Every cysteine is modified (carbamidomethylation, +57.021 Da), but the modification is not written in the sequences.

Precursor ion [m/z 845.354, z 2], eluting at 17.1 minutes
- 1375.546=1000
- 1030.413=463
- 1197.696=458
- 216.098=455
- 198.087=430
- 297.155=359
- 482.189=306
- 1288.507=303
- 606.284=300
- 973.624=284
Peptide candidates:
1. NTVSEECTYSTNER (90%)
Modified residues: only the fixed ones
Chemical formula: C66H104N20O30S
Monoisotopic mass: 1688.6948 Da
Intensity explained: 76%
Backbone bonds with an ion: 5 of 13
Peak labels: 1375.546 y11 | 1030.413 y8 | 216.098 b2 | 198.087 b2-H2O | 297.155 b3-H2O | 1288.507 y10 | 606.284 y5

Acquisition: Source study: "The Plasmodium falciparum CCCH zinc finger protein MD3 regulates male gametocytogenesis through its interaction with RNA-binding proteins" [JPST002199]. BioID proximity labelling in gametocytes, streptavidin enrichment of biotinylated proteins, then LC-MS/MS proteomics. Sample conditions: organism: Plasmodium falciparum. Enzyme: trypsin. Fragmentation mode: HCD.